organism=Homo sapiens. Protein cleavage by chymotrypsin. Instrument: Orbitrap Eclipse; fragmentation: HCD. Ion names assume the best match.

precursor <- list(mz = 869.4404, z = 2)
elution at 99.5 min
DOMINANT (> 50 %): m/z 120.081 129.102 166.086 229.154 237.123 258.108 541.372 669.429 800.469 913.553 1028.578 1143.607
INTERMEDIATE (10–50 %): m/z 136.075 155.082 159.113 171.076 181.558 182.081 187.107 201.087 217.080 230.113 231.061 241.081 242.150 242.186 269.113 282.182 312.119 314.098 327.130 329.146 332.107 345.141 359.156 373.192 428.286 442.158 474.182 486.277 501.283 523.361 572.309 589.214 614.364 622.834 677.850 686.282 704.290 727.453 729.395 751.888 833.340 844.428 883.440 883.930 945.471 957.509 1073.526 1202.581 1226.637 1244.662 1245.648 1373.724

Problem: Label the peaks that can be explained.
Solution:
m/z 166.086: y1
m/z 237.123: y2
m/z 187.107: b2
m/z 428.286: b4
m/z 541.372: b5
m/z 669.429: b6
m/z 800.469: b7
m/z 913.553: b8
m/z 1028.578: b9
m/z 1143.607: b10
m/z 572.309: b10++
m/z 1244.662: b11
m/z 622.834: b11++
m/z 282.182: b3-H2O
m/z 523.361: b5-H2O
m/z 1226.637: b11-H2O
m/z 677.850: b12-H2O++
m/z 159.113: a2
m/z 201.087: internal EA
m/z 217.080: internal DT
m/z 230.113: internal TQ
m/z 231.061: internal DD
m/z 242.150: internal IQ
m/z 242.186: internal IK
m/z 258.108: internal QE
m/z 314.098: internal DDT-H2O
m/z 327.130: internal DTQ-H2O
m/z 329.146: internal QEA
m/z 332.107: internal DDT
m/z 345.141: internal DTQ
m/z 359.156: internal TQE
m/z 373.192: internal IQM
m/z 474.182: internal DTQE
m/z 486.277: internal IQML
m/z 501.283: internal KIQM
m/z 120.081: imm. F

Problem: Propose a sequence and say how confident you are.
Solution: VSIKIQMLDDTQEAF [almost certain]

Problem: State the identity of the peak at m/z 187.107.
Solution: The identity of the m/z 187.107 peak is b2: the first 2 residues (VS), charge 1+.